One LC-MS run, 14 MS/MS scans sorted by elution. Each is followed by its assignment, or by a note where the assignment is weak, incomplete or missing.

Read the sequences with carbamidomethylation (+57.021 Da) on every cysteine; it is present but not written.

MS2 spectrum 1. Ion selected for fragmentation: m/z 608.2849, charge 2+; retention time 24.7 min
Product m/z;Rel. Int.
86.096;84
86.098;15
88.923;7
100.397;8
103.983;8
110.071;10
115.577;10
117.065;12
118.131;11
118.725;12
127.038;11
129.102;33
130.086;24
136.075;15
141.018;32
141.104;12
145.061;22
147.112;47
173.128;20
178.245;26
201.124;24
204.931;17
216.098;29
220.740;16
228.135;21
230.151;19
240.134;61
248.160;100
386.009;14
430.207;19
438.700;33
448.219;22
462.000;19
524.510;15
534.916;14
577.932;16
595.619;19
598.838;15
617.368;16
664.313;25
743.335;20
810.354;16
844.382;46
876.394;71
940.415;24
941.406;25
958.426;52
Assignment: GSLNTNYW[Dioxidation]TK
Confidence in the match: very likely
Not ruled out: n/a
Molecular formula: C53H78N14O19
Cleavages seen: 6 of 9
Observed mass: 1214.555 Da
Order taken from the database: G1-S2, N6-W8
Fragment assignments: L/I immonium (86.096) | a2 (117.065) | y1-H2O (129.102) | y1-NH3 (130.086) | Y immonium (136.075) | b2 (145.061) | y1 (147.112) | internal SL-CO (173.128) | internal SL (201.124) | internal NT (216.098) | internal LN (228.135) | a3 (230.151) | b3-H2O (240.134) | y2 (248.160) | y3-H2O (448.219) | y5 (743.335) | y6 (844.382) | y7-H2O (940.415) | y7-NH3 (941.406) | y7 (958.426)

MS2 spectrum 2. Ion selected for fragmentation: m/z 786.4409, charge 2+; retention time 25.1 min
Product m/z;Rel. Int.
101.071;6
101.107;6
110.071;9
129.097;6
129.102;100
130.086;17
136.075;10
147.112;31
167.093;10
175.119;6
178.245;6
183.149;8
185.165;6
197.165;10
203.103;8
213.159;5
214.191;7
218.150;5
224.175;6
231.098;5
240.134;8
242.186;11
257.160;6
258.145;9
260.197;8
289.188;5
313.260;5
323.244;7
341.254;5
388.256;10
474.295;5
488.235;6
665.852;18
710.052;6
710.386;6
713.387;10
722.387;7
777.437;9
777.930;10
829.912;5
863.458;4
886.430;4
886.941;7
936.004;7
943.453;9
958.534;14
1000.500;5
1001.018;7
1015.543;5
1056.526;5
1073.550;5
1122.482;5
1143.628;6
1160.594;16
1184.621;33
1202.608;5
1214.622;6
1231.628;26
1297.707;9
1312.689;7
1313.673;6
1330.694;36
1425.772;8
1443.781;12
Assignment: KLKEQGLPW[Oxidation]ELSK
Confidence in the match: long shot
Not ruled out: n/a
Observed mass: 1570.867 Da
Fragment assignments: Q immonium (101.071) | a1 (101.107) | y1-H2O (129.102) | y1-NH3 (130.086) | y1 (147.112) | a2 (214.191) | b2-H2O (224.175) | b2 (242.186) | y11++ (665.852) | b12++ (713.387) | y12++ (722.387) | precursor-H2O++ (777.437) | precursor-NH3++ (777.930) | y9-NH3 (1056.526) | y9 (1073.550) | y10 (1202.608) | y11-H2O (1312.689) | y11-NH3 (1313.673) | y11 (1330.694) | b12 (1425.772) | y12 (1443.781)

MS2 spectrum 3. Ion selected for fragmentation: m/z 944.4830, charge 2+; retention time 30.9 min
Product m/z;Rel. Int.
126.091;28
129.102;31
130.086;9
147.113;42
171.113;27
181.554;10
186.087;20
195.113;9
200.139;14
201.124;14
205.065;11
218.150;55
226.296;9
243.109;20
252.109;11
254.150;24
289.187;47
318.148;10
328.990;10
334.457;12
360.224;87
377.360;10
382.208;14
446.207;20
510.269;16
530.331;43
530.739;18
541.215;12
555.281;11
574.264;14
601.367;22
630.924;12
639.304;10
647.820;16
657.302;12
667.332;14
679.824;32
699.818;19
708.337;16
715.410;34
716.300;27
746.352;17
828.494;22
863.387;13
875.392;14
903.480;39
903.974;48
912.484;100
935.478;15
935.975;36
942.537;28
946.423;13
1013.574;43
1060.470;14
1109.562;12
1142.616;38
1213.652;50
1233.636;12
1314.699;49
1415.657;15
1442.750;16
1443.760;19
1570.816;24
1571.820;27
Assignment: [Acetyl]-KM[Oxidation]GAQTAEANINAGIAAAK
Confidence in the match: very likely
Not ruled out: n/a
Molecular formula: C78H134N24O28S
Cleavages seen: 17 of 18
Observed mass: 1886.951 Da
Order taken from the database: G3-A4
Fragment assignments: y1-H2O (129.102) | y1-NH3 (130.086) | y1 (147.113) | b1 (171.113) | internal AN (186.087) | y2-H2O (200.139) | y2-NH3 (201.124) | internal M[Oxidation]G (205.065) | y2 (218.150) | internal NAG (243.109) | b2-CH4SO (254.150) | y3 (289.187) | b2 (318.148) | y4 (360.224) | b4-CH4SO (382.208) | b4 (446.207) | b5-CH4SO (510.269) | y6 (530.331) | b10++ (530.739) | b5 (574.264) | y7 (601.367) | b6-H2O (657.302) | b13++ (679.824) | b14-NH3++ (699.818) | b14++ (708.337) | y8 (715.410) | b7 (746.352) | y9 (828.494) | b8 (875.392) | precursor-CH4SO++ (912.484) | precursor-H2O++ (935.478) | precursor-NH3++ (935.975) | y10 (942.537) | b9 (946.423) | y11 (1013.574) | b10 (1060.470) | b11-CH4SO (1109.562) | y12 (1142.616) | y13 (1213.652) | y14 (1314.699) | b14 (1415.657) | y15 (1442.750) | y15 M+1 (1443.760) | y17 (1570.816) | y17 M+1 (1571.820)

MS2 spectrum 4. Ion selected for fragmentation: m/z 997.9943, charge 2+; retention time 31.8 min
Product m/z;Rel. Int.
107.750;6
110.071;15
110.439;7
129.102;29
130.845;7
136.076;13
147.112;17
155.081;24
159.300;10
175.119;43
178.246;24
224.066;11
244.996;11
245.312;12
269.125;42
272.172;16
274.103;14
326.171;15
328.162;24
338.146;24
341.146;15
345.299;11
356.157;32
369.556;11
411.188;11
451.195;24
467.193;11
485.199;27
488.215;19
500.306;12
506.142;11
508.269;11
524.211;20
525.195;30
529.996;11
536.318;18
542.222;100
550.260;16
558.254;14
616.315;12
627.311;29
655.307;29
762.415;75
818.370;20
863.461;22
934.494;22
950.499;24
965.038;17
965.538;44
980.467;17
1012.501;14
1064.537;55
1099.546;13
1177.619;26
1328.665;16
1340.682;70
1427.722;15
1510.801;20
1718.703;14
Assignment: [Delta:H(2)C(2)]-AGNSEGIYINSTPENFKK
Confidence in the match: very likely
Not ruled out: n/a
Cleavages seen: 13 of 17
Observed mass: 1993.974 Da
Order taken from the database: A1-G2, P13-E14, N15-K17
Fragment assignments: y1-H2O (129.102) | Y immonium (136.076) | y1 (147.112) | b2 (155.081) | b3 (269.125) | internal SEG (274.103) | a4 (328.162) | b4-H2O (338.146) | internal PEN (341.146) | b4 (356.157) | b5-H2O (467.193) | b5 (485.199) | internal PENF (488.215) | b6-H2O (524.211) | b6-NH3 (525.195) | y4 (536.318) | b6 (542.222) | a7 (627.311) | b7 (655.307) | y6 (762.415) | b8 (818.370) | y7 (863.461) | y8 (950.499) | y9 (1064.537) | y10 (1177.619) | y11 (1340.682) | y13 (1510.801)

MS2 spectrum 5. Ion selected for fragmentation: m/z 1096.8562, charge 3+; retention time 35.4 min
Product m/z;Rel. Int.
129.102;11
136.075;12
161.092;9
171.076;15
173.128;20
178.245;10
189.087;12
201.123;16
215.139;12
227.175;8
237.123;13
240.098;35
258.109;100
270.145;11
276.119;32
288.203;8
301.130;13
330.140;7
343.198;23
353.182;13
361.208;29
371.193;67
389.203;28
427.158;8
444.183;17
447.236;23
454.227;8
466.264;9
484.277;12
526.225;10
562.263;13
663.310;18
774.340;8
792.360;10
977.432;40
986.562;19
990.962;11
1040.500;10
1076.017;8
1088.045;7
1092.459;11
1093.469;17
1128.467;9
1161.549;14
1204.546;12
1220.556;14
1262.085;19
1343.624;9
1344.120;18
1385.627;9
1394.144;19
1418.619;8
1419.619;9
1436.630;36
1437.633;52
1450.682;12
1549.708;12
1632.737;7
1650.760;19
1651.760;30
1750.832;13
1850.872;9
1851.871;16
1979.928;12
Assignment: TSSIITYNSGN[Deamidated]AVETVTISEKDGQETDHYK
Confidence in the match: long shot
Not ruled out: TSSIITYN[Deamidated]SGNAVETVTISEKDGQETDHYK (long shot)
Too few site-determining ions to place the modification firmly.
Observed mass: 3287.547 Da
Fragment assignments for the first candidate: y1-H2O (129.102) | Y immonium (136.075) | a2 (161.092) | b2-H2O (171.076) | internal SI-CO (173.128) | b2 (189.087) | internal SI (201.123) | internal IT (215.139) | internal II (227.175) | b3-H2O (258.109) | b3 (276.119) | internal HY (301.130) | a4 (361.208) | b4-H2O (371.193) | b4 (389.203) | y3 (447.236) | b5-H2O (484.277) | y4 (562.263) | y5 (663.310) | y6-H2O (774.340) | y6 (792.360) | y8 (977.432) | y9 (1092.459) | y21++ (1161.549) | y10 (1220.556) | y23++ (1262.085) | y24++ (1343.624) | y24++ M+1 (1344.120) | y25-NH3++ (1385.627) | y25++ (1394.144) | y12-H2O (1418.619) | y12-NH3 (1419.619) | y12 (1436.630) | y12 M+1 (1437.633) | y26++ (1450.682) | y13 (1549.708) | y14-H2O (1632.737) | y14 (1650.760) | y14 M+1 (1651.760) | y16 (1850.872) | y16 M+1 (1851.871) | y17 (1979.928)

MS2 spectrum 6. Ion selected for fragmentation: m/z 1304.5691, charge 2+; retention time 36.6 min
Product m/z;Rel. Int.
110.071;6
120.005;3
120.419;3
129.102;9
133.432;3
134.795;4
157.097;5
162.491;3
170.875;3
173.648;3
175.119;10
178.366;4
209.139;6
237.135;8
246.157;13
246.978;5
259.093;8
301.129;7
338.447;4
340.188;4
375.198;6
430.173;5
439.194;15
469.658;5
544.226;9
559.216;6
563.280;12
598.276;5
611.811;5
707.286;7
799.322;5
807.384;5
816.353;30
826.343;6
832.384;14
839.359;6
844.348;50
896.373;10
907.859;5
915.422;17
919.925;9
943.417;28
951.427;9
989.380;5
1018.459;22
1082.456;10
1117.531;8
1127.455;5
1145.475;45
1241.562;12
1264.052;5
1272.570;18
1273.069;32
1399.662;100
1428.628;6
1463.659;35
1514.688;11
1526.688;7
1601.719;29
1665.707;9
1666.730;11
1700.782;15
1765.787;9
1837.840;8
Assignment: GVEEEYHVSDPNAVWGM[Oxidation]ESTEAR
Confidence in the match: near certain
Not ruled out: n/a
Molecular formula: C110H162N30O42S
Cleavages seen: 13 of 22
Observed mass: 2607.124 Da
Order taken from the database: G1-V2, S9-D10, P11-V14, M17-E18, S19-T20
Fragment assignments: H immonium (110.071) | a2 (129.102) | b2 (157.097) | y1 (175.119) | y2 (246.157) | y3 (375.198) | internal EYH (430.173) | internal HVSD (439.194) | b5 (544.226) | internal EEYH (559.216) | y5 (563.280) | b6 (707.286) | a7 (816.353) | b7-H2O (826.343) | y8-CH4SO (832.384) | y7 (839.359) | b7 (844.348) | y8 (896.373) | a8 (915.422) | b8 (943.417) | y17++ (951.427) | y9-CH4SO (1018.459) | y9 (1082.456) | y10-CH4SO (1117.531) | b10-H2O (1127.455) | b10 (1145.475) | precursor-CH4SO++ (1272.570) | precursor-CH4SO++ M+1 (1273.069) | y13-CH4SO (1399.662) | y13 (1463.659) | y14-CH4SO (1514.688) | b14 (1526.688) | y15-CH4SO (1601.719) | y15 (1665.707) | y16-CH4SO (1700.782) | y17-CH4SO (1837.840)

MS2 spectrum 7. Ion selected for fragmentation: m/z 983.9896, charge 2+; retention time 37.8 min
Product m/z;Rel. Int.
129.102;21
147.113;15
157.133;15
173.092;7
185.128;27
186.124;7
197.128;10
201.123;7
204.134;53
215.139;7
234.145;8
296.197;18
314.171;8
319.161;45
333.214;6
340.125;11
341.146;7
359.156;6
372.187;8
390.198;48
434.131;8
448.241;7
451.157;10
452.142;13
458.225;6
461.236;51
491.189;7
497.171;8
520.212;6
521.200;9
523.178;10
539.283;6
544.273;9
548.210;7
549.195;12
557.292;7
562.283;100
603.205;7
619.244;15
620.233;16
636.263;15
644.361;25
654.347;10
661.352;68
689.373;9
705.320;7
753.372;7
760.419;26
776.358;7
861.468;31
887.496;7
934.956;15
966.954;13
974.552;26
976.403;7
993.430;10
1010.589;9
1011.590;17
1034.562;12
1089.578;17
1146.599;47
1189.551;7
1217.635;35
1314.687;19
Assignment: LAEND[Dehydrated]QPAGDLTVVTAADGK
Confidence in the match: very likely
Not ruled out: n/a
Molecular formula: C83H135N23O32
Cleavages seen: 16 of 19
Source protein: Lipocalin-like domain-containing protein (CUB97_06975, A0A2M8M9W2)
Observed mass: 1965.965 Da
Order taken from the database: L1-A2, N4-Q6
Fragment assignments: y1-H2O (129.102) | y1 (147.113) | a2 (157.133) | internal TA (173.092) | b2 (185.128) | y2-H2O (186.124) | internal LT-H2O (197.128) | internal TV (201.123) | y2 (204.134) | internal LT (215.139) | b3 (314.171) | y3 (319.161) | internal ND[Dehydrated]Q (340.125) | internal PAGD (341.146) | internal TAAD (359.156) | y4-H2O (372.187) | y4 (390.198) | y5 (461.236) | y6-H2O (544.273) | y6 (562.283) | b6-NH3 (636.263) | y7 (661.352) | y8 (760.419) | y9 (861.468) | y10 (974.552) | b10-NH3 (976.403) | b10 (993.430) | y11 (1089.578) | y12 (1146.599) | b12-H2O (1189.551) | y13 (1217.635) | y14 (1314.687)

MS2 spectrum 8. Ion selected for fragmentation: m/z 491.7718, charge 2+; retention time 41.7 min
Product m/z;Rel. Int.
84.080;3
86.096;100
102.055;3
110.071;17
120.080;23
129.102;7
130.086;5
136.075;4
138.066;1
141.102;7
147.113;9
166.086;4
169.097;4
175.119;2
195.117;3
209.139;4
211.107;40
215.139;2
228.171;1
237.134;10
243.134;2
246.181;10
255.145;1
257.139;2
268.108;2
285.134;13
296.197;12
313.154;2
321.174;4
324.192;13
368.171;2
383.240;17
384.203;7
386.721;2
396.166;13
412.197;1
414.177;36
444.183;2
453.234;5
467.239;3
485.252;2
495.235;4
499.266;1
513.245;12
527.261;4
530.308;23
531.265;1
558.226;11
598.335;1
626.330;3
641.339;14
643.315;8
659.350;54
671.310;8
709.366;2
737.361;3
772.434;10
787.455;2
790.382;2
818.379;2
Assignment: ID[Dehydrated]IEFHVK
Confidence in the match: very likely
Not ruled out: n/a
Molecular formula: C47H71N11O12
Cleavages seen: 6 of 7
Observed mass: 981.529 Da
Order taken from the database: I1-D2
Fragment assignments: K-NH3 immonium (84.080) | L/I immonium (86.096) | E immonium (102.055) | H immonium (110.071) | F immonium (120.080) | y1-H2O (129.102) | y1-NH3 (130.086) | y1 (147.113) | internal HV-CO (209.139) | b2 (211.107) | internal IE-CO (215.139) | y2-H2O (228.171) | internal HV (237.134) | internal IE (243.134) | y2 (246.181) | internal FH-CO (257.139) | internal FH (285.134) | a3 (296.197) | y5-H2O++ (321.174) | b3 (324.192) | y3 (383.240) | internal FHV (384.203) | y6++ (386.721) | internal EFH-H2O (396.166) | internal EFH (414.177) | b4 (453.234) | internal EFHV (513.245) | internal IEFH (527.261) | y4 (530.308) | y5-H2O (641.339) | y5 (659.350) | a6 (709.366) | b6 (737.361) | y6 (772.434)

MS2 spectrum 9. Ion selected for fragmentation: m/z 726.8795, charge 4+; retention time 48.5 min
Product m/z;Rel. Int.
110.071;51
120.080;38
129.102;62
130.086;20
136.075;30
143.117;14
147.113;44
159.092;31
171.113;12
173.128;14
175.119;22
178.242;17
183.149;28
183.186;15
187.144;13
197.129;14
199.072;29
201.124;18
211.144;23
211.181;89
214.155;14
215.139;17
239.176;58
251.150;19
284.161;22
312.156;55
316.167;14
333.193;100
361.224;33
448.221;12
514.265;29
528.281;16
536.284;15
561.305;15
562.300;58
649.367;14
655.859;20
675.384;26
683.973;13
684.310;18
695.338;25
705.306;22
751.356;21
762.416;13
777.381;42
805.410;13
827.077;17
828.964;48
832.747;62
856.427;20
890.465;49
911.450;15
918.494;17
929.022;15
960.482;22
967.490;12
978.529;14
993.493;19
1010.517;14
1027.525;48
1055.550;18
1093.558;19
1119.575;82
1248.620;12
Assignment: [Delta:H(2)C(2)]-IVVAPADGHVVVIEEVEENKYFHER
Confidence in the match: long shot
Not ruled out: n/a
Observed mass: 2903.489 Da
Fragment assignments: H immonium (110.071) | F immonium (120.080) | Y immonium (136.075) | y1 (175.119) | a2 (211.181) | b2 (239.176) | y5 (751.356) | y21+++ (832.747) | y22+++ (856.427) | y15++ (960.482) | y7 (993.493) | y21++ (1248.620)

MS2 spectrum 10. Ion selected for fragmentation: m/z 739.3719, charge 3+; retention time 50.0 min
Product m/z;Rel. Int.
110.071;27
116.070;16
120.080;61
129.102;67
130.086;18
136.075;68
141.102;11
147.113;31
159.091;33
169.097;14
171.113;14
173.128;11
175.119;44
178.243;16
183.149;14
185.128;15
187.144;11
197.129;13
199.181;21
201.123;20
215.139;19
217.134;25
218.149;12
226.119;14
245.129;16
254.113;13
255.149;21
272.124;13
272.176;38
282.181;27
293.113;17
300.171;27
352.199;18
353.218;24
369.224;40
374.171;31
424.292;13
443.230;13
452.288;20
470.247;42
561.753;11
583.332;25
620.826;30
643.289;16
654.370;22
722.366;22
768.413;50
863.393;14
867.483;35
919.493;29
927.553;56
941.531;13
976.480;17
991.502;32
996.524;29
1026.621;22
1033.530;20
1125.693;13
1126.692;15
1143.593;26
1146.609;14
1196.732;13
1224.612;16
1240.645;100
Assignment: WLE[Methyl]QYEIPFEVNALSAHR
Confidence in the match: likely
Not ruled out: WLEQYE[Methyl]IPFEVNALSAHR (long shot)
Too few site-determining ions to place the modification firmly.
Source protein: N5-carboxyaminoimidazole ribonucleotide mutase (purE, A0A2M8TVV9)
Observed mass: 2215.094 Da
Fragment assignments for the first candidate: H immonium (110.071) | F immonium (120.080) | Y immonium (136.075) | W immonium (159.091) | internal LS-CO (173.128) | y1 (175.119) | internal AL (185.128) | internal LS (201.123) | internal PF-CO (217.134) | internal PF (245.129) | internal E[Methyl]Q-H2O (254.113) | internal E[Methyl]Q (272.124) | a2 (272.176) | internal YE (293.113) | b2 (300.171) | internal PFE (374.171) | b3 (443.230) | y4 (470.247) | y5 (583.332) | y11++ (620.826) | y6 (654.370) | y7 (768.413) | b6 (863.393) | y8 (867.483) | b7 (976.480) | y9 (996.524) | y10 (1143.593) | y11 (1240.645)

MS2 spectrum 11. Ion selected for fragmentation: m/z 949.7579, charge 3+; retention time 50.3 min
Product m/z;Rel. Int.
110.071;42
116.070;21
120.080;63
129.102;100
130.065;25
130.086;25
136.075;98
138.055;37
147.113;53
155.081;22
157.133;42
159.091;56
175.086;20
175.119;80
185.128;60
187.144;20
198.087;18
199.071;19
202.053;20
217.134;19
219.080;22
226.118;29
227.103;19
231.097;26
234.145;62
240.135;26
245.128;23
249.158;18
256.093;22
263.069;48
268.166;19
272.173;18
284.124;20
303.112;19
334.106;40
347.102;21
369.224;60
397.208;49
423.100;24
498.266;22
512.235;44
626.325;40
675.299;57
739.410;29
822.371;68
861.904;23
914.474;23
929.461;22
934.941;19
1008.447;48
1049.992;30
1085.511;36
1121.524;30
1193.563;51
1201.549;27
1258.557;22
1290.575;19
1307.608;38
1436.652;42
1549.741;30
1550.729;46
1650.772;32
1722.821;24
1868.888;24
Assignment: IAM[Oxidation]DCAASE[Methyl]FATLENGKWFYDYSK
Confidence in the match: very likely
Not ruled out: n/a
Molecular formula: C128H183N29O41S2
Cleavages seen: 17 of 23
Source protein: Enolase (eno, A0A2A6EF08)
Observed mass: 2846.252 Da
Order taken from the database: I1-A2, D4-A6, S8-E9, F10-A11, G16-K17
Fragment assignments: F immonium (120.080) | y1-H2O (129.102) | y1-NH3 (130.086) | Y immonium (136.075) | y1 (147.113) | a2 (157.133) | W immonium (159.091) | b2 (185.128) | internal AM[Oxidation] (219.080) | internal SE[Methyl] (231.097) | y2 (234.145) | internal M[Oxidation]D (263.069) | b3-CH4SO (268.166) | internal CAA (303.112) | internal AM[Oxidation]D (334.106) | internal DCA (347.102) | y3 (397.208) | internal M[Oxidation]DC (423.100) | y4 (512.235) | y5 (675.299) | y6 (822.371) | y15++ (934.941) | y7 (1008.447) | y17++ (1049.992) | y18++ (1085.511) | y9 (1193.563) | y21++ (1258.557) | y10-NH3 (1290.575) | y10 (1307.608) | y11 (1436.652) | y12 (1549.741) | y13 (1650.772) | y15 (1868.888)

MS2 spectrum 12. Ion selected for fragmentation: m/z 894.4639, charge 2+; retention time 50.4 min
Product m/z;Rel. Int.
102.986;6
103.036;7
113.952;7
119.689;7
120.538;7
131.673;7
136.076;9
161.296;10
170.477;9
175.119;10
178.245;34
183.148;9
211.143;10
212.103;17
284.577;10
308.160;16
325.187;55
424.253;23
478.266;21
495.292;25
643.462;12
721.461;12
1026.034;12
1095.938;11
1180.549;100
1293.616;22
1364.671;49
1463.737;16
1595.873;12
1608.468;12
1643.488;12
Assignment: no peptide assigned
Observed mass: 1786.913 Da

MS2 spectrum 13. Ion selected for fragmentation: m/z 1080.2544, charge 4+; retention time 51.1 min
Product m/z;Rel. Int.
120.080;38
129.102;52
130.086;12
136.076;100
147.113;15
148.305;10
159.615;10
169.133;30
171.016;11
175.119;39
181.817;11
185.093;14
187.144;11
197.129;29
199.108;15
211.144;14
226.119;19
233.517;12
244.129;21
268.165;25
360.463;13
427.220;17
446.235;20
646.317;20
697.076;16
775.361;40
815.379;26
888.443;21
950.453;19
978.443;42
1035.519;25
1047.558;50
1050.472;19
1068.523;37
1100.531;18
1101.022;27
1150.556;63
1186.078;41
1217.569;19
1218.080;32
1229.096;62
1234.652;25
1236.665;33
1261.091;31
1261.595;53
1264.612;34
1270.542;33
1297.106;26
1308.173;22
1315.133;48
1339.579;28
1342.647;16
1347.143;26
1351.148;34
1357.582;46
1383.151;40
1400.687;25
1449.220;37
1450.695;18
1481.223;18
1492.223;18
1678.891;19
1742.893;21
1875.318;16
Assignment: FRPNEGNYYESPVATASAYPLMRVEEM[Oxidation]YFIEAEAAER selected as M+1
Confidence in the match: toss-up
Not ruled out: FRPNEGNYYESPVATASAYPLM[Oxidation]RVEEMYFIEAEAAER selected as M+1 (long shot)
Too few site-determining ions to place the modification firmly.
Source protein: RagB/SusD family nutrient uptake outer membrane protein (CUB97_06185, A0A2M8M9H4)
Observed mass: 4316.988 Da (M+1 peak)
Fragment assignments for the first candidate: F immonium (120.080) | Y immonium (136.076) | y1 (175.119) | internal ATA-H2O (226.119) | internal ATA (244.129) | internal PVA (268.165) | y4 (446.235) | y6 (646.317) | y7 (775.361) | b7 (815.379) | y8 (888.443) | a8 (950.453) | b8 (978.443) | y9 (1035.519) | b19-H2O++ (1050.472) | y18-CH4SO++ (1068.523) | y18++ (1100.531) | y20++ (1217.569) | y20++ M+1 (1218.080) | y21-CH4SO++ (1229.096) | y21++ (1261.091) | y21++ M+1 (1261.595) | b10 (1270.542) | y23-CH4SO++ (1315.133) | b11-H2O (1339.579) | y23++ (1347.143) | b11 (1357.582)

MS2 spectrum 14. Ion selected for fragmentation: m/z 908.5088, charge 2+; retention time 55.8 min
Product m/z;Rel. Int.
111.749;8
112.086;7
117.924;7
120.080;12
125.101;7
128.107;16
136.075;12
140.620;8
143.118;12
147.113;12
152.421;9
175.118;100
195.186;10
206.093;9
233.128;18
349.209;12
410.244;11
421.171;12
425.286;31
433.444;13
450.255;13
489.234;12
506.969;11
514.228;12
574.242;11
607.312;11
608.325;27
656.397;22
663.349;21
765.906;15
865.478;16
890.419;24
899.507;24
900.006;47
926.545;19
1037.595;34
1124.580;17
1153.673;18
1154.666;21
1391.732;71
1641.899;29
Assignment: [Acetyl]-ILRPGISFLNPYIDR
Confidence in the match: long shot
Not ruled out: n/a
Observed mass: 1815.003 Da
Fragment assignments: R-NH3 immonium (112.086) | F immonium (120.080) | a1 (128.107) | Y immonium (136.075) | y1 (175.118) | b3 (425.286) | internal PYID (489.234) | y5 (663.349) | y13-NH3++ (765.906) | precursor-H2O++ (899.507) | precursor-H2O++ M+1 (900.006) | b8 (926.545) | y9 (1124.580) | b10 (1153.673) | b10 M+1 (1154.666) | y12 (1391.732) | b14 (1641.899)

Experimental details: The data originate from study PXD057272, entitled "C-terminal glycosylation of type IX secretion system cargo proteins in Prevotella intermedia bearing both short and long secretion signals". Sampled organism(s): Prevotella intermedia ATCC 25611 = DSM 20706. The digest was prepared with trypsin. The instrument was Orbitrap Fusion Lumos.